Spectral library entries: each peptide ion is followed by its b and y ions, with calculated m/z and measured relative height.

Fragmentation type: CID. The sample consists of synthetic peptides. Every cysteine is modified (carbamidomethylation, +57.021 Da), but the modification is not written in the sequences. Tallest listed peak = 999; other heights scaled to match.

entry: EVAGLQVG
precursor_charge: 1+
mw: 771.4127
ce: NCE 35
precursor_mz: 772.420
mz: [303.166, 357.177, 416.250, 470.261, 473.272, 544.309, 598.320, 697.388]
h: [70, 10, 10, 120, 30, 160, 350, 999]
ion: ["y3", "b4", "y4", "b5", "y5", "y6", "b6", "b7"]

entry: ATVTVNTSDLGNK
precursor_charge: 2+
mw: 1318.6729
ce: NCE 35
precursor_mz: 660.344
mz: [261.156, 318.177, 373.208, 431.261, 472.277, 524.767, 546.288, 574.301, 586.320, 624.825, 633.320, 687.367, 734.368, 774.399, 848.411, 889.426, 947.479, 1002.510, 1048.527, 1059.532, 1147.595, 1173.575]
h: [33, 115, 82, 131, 147, 49, 180, 328, 98, 65, 279, 49, 279, 33, 999, 98, 279, 98, 442, 49, 65, 49]
ion: ["y2", "y3", "b4", "y4", "b5", "y10++", "y5", "y11++", "b6", "y12++", "y6", "b7", "y7", "b8", "y8", "b9", "y9", "b10", "y10", "b11", "y11", "b12"]

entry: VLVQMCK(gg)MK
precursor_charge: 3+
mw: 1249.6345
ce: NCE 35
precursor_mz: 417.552
mz: [147.113, 213.160, 260.649, 278.153, 312.228, 340.665, 406.185, 440.287, 470.214, 487.252, 519.748, 520.291, 552.772, 571.327, 576.290, 680.322, 811.362]
h: [10, 160, 20, 60, 30, 10, 90, 40, 60, 30, 999, 480, 30, 20, 140, 40, 50]
ion: ["y1", "b2", "y3++", "y2", "b3", "y4++", "y5++", "b4", "y6++", "b7++", "y7++", "y3", "b8++", "b5", "y8++", "y4", "y5"]

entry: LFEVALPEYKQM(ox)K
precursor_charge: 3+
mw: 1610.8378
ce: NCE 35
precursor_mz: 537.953
mz: [261.160, 357.186, 390.202, 470.234, 489.271, 526.776, 560.308, 562.294, 611.829, 673.392, 676.350, 749.884]
h: [130, 10, 60, 60, 40, 40, 10, 100, 240, 10, 999, 100]
ion: ["b2", "y5++", "b3", "y7++", "b4", "y8++", "b5", "y9++", "y10++", "b6", "y11++", "y12++"]

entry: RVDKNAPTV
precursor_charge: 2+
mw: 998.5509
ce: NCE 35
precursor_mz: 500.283
mz: [219.134, 256.177, 316.187, 342.693, 371.204, 387.224, 391.219, 422.232, 441.743, 613.342, 629.362, 684.379, 744.389, 781.432, 843.457]
h: [80, 30, 529, 20, 280, 100, 180, 90, 420, 120, 110, 999, 30, 20, 20]
ion: ["y2", "b2", "y3", "b6++", "b3", "y4", "b7++", "y8++", "b8++", "b5", "y6", "b6", "y7", "b7", "y8"]

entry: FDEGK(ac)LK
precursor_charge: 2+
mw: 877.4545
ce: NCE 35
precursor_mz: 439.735
mz: [147.113, 260.197, 263.103, 392.145, 430.302, 487.324, 616.366, 619.272, 731.393, 732.356]
h: [40, 60, 500, 100, 30, 340, 999, 30, 260, 90]
ion: ["y1", "y2", "b2", "b3", "y3", "y4", "y5", "b5", "y6", "b6"]

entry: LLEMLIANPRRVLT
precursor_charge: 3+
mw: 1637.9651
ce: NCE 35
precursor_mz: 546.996
mz: [227.175, 356.218, 371.240, 428.262, 463.780, 487.258, 488.319, 520.322, 576.864, 600.343, 642.384, 706.906, 713.427, 760.461, 763.448, 784.464]
h: [70, 30, 10, 80, 80, 40, 20, 70, 70, 20, 200, 999, 10, 20, 70, 10]
ion: ["b2", "b3", "y6++", "y7++", "y8++", "b4", "y4", "y9++", "y10++", "b5", "y11++", "y12++", "b6", "b13++", "y13++", "b7"]

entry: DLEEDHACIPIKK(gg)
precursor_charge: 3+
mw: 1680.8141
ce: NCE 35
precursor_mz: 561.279
mz: [229.118, 261.156, 300.197, 356.739, 358.161, 389.251, 405.667, 472.273, 485.682, 487.203, 502.335, 540.803, 542.224, 590.751, 598.316, 599.388, 602.230, 647.293, 662.838, 711.340, 712.472, 727.359, 783.901, 810.326, 970.357, 1083.441]
h: [140, 40, 370, 20, 40, 50, 10, 20, 160, 50, 30, 50, 749, 30, 90, 939, 10, 20, 210, 90, 50, 999, 260, 10, 180, 110]
ion: ["b2", "y1", "y4++", "y5++", "b3", "y2", "b7++", "y7++", "b8++", "b4", "y3", "y8++", "b9++", "b10++", "y9++", "y4", "b5", "b11++", "y10++", "b12++", "y5", "y11++", "y12++", "b7", "b8", "b9"]

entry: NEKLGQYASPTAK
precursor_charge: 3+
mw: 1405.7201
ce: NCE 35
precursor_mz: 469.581
mz: [186.598, 208.629, 243.140, 244.093, 252.145, 271.650, 287.663, 319.198, 335.680, 369.195, 372.188, 416.250, 417.211, 433.224, 452.730, 461.735, 485.272, 496.246, 503.282, 518.277, 542.293, 544.772, 574.320, 582.325, 595.296, 630.815, 646.846, 670.352, 737.383, 833.415]
h: [50, 60, 20, 180, 70, 20, 70, 30, 200, 390, 60, 380, 420, 70, 569, 170, 100, 110, 959, 280, 100, 30, 989, 999, 30, 40, 420, 210, 539, 60]
ion: ["b3++", "y4++", "b4++", "b2", "y5++", "b5++", "y6++", "y3", "b6++", "y7++", "b3", "y4", "b7++", "y8++", "b8++", "y9++", "b4", "b9++", "y5", "y10++", "b5", "b10++", "y6", "y11++", "b11++", "b12++", "y12++", "b6", "y7", "b7"]

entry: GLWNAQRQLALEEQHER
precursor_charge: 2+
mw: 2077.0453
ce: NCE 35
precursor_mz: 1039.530
mz: [441.220, 506.246, 534.291, 542.272, 569.279, 626.352, 670.331, 690.873, 698.322, 704.868, 768.898, 804.416, 826.432, 827.364, 861.438, 887.953, 940.448, 952.474, 954.490, 1011.019, 1011.485, 1067.574, 1124.569, 1138.612, 1251.696, 1252.628, 1380.738, 1509.781, 1607.825, 1637.839, 1774.898, 1903.941]
h: [138, 69, 69, 69, 689, 34, 69, 34, 999, 69, 69, 241, 276, 413, 241, 103, 448, 241, 310, 448, 620, 276, 310, 276, 310, 620, 861, 723, 34, 207, 138, 448]
ion: ["y3", "y8++", "b9++", "b5", "y4", "b11++", "b6", "b12++", "y5", "y11++", "y12++", "y13++", "b7", "y6", "y14++", "b15++", "y7", "b16++", "b8", "y16++", "y8", "b9", "y9", "b10", "b11", "y10", "b12", "b13", "y13", "b14", "b15", "b16"]

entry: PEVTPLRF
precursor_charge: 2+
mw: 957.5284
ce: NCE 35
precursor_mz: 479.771
mz: [166.086, 227.103, 266.666, 322.187, 326.171, 366.724, 397.232, 427.219, 431.245, 435.271, 532.324, 633.372, 637.356, 732.440, 793.457, 861.483]
h: [50, 619, 20, 20, 290, 10, 170, 180, 20, 30, 480, 579, 20, 999, 20, 140]
ion: ["y1", "b2", "y4++", "y2", "b3", "y6++", "b7++", "b4", "y7++", "y3", "y4", "y5", "b6", "y6", "b7", "y7"]

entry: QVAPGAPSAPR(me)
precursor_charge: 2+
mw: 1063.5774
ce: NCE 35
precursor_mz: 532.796
mz: [189.135, 228.134, 286.187, 299.171, 383.714, 419.233, 444.257, 453.246, 524.283, 541.309, 669.368, 766.421, 837.458, 876.457]
h: [20, 50, 20, 110, 240, 110, 10, 10, 999, 280, 10, 250, 80, 10]
ion: ["y1", "b2", "y2", "b3", "y8++", "y9++", "y4", "b5", "b6", "y5", "y7", "y8", "y9", "b10"]